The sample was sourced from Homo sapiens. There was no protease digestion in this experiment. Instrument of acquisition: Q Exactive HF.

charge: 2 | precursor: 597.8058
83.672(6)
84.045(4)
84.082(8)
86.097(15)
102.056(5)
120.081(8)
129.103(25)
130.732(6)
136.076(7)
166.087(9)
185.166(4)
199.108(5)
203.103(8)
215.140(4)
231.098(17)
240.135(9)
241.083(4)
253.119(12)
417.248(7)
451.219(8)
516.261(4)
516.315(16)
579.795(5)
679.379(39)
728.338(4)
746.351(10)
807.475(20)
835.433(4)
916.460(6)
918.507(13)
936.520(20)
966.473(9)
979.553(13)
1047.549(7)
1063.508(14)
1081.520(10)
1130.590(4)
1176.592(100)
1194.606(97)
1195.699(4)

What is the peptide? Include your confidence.
EEEKYVREL (confident, 99%)

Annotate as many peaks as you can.
- y3+ +REL, 417.248
- y4+ +V, 516.315
- y5+ +Y, 679.379
- y6+ +K, 807.475
- y7+ +E, 936.520
- b8+, 1063.508
- y7-H2O+, 918.507
- y8-H2O+, 1047.549
- b2-H2O+, 241.083
- b7-H2O+, 916.460
- a1+, 102.056
- a2+, 231.098
- precursor+, 1194.606
- imm E-H2O, 84.045
- imm K-NH3, 84.082
- imm L/I, 86.097
- imm Y, 136.076